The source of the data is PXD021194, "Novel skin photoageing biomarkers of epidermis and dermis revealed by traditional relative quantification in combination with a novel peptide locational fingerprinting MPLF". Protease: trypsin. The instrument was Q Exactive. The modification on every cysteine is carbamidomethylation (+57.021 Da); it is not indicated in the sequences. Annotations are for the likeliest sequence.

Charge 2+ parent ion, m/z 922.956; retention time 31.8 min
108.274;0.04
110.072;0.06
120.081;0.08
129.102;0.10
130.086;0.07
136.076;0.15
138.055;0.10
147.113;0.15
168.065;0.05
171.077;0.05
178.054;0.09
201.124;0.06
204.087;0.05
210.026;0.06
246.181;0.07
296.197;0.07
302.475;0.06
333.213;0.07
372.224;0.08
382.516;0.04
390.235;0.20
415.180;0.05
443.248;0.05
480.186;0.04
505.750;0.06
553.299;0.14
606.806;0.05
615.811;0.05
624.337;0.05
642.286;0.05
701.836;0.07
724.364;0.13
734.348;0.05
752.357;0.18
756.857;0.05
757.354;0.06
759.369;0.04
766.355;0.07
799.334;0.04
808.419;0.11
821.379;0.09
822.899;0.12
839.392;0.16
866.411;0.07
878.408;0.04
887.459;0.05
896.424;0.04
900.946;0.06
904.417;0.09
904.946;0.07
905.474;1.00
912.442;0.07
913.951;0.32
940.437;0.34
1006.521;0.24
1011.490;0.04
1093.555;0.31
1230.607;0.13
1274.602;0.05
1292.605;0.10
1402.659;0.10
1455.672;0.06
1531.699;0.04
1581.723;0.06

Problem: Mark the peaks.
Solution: 147.113 is y1+ +K, 246.181 is y2+ +V, 333.213 is y3+ +S, 390.235 is y4+ +G, 553.299 is y5+ +Y, 624.337 is y6+ +A, 808.419 is y8+ +PS, 905.474 is y9+ +P, 1006.521 is y10+ +T, 1093.555 is y11+ +S, 1230.607 is y12+ +H, 615.811 is y12++, 1402.659 is y14+ +GD, 701.836 is y14++, 1531.699 is y15+ +E, 766.355 is y15++, 822.899 is y16++ +L, 866.411 is y17++ +S, 201.124 is b2+ +LS, 443.248 is b4+ +LE, 752.357 is b7+ +GDH, 839.392 is b8+ +S, 940.437 is b9+ +T, 1292.605 is b13+, 1455.672 is b14+ +Y, 756.857 is b15++ +G, 129.102 is y1-H2O+, 130.086 is y1-NH3+, 372.224 is y4-H2O+, 887.459 is y9-H2O+, 606.806 is y12-H2O++, 757.354 is y15-H2O++, 296.197 is b3-H2O+, 734.348 is b7-H2O+, 821.379 is b8-H2O+, 1274.602 is b13-H2O+, 1581.723 is b16-H2O+, 724.364 is a7+, 912.442 is a9+, 913.951 is precursor-H2O++, 415.180 is int. LEGD, 110.072 is immonium H, 136.076 is immonium Y

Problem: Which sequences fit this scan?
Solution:
1) LSLEGDHSTPPSAYGSVK (99%)